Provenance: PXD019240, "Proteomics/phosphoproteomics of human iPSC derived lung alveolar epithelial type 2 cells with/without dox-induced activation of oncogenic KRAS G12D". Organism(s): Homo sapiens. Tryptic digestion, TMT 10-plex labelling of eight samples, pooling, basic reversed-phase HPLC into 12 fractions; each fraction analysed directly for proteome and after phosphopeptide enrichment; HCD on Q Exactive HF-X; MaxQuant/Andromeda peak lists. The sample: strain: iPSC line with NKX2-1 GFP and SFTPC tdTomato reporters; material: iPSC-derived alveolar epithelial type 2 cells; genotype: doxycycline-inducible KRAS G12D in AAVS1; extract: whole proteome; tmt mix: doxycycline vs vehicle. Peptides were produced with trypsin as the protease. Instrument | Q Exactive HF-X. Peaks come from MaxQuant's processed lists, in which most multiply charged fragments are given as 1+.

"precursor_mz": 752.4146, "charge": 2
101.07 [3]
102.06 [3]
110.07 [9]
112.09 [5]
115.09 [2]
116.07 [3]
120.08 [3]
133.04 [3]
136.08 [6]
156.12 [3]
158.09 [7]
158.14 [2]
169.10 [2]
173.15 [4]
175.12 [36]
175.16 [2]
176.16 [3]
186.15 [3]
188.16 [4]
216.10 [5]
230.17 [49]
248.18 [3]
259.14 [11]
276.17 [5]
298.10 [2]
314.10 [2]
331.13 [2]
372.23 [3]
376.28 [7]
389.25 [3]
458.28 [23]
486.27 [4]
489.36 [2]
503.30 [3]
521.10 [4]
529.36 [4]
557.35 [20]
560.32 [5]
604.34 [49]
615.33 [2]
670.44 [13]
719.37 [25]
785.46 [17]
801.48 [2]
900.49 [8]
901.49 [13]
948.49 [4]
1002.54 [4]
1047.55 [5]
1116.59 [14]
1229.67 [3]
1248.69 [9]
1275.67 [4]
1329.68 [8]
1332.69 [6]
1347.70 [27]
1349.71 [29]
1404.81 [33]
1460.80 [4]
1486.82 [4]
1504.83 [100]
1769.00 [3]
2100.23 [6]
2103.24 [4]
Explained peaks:
- 175.12: y1
- 276.17: y2
- 389.25: y3
- 503.30: y4
- 604.34: y5
- 719.37: y6
- 458.28: b1
- 557.35: b2
- 670.44: b3
- 785.46: b4
- 900.49: b5
- 158.09: y1-NH3
- 259.14: y2-NH3
- 372.23: y3-NH3
- 486.27: y4-NH3
- 529.36: a2
- 331.13: DTN internal
- 112.09: Imm-R-NH3
- 230.17: whole tag
Hits:
* [+229.1629]-K[+100.0160]VIDDTNITR [90%]
Elemental formula: C61[13C]4H111N16[15N]O23; Theoretical neutral mass: 1502.8143 Da; Error: +0.2 ppm; Intensity explained: 44%; Backbone bonds with an ion: 9 of 9; Species: Homo sapiens; Observed mass: 1502.815 Da